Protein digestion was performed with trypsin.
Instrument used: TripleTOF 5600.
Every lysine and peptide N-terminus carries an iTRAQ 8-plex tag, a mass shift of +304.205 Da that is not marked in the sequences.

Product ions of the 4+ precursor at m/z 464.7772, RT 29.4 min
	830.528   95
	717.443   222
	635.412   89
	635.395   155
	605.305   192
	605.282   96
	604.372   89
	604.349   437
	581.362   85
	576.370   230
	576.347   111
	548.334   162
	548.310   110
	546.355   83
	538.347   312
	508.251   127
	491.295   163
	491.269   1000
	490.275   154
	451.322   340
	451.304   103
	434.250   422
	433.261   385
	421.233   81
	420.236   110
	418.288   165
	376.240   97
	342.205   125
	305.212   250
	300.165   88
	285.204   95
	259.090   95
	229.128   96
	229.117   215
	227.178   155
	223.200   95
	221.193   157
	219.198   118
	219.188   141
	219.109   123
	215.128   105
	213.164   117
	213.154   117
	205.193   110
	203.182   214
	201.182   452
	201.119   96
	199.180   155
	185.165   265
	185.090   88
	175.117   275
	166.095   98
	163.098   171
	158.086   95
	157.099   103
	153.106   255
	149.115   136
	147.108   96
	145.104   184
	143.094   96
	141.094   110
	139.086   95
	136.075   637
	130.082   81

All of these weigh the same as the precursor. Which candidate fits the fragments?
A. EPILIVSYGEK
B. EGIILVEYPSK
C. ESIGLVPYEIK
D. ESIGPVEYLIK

Best fit: B

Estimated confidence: very high, 99%
Peak assignments: Imm-Y (136.075); whole tag (305.212); b1 (434.250); y1 (451.322); b2 (491.269); y2 (538.347); a3 (576.370); b3 (604.372); y3 (635.395); b4 (717.443); b5 (830.528)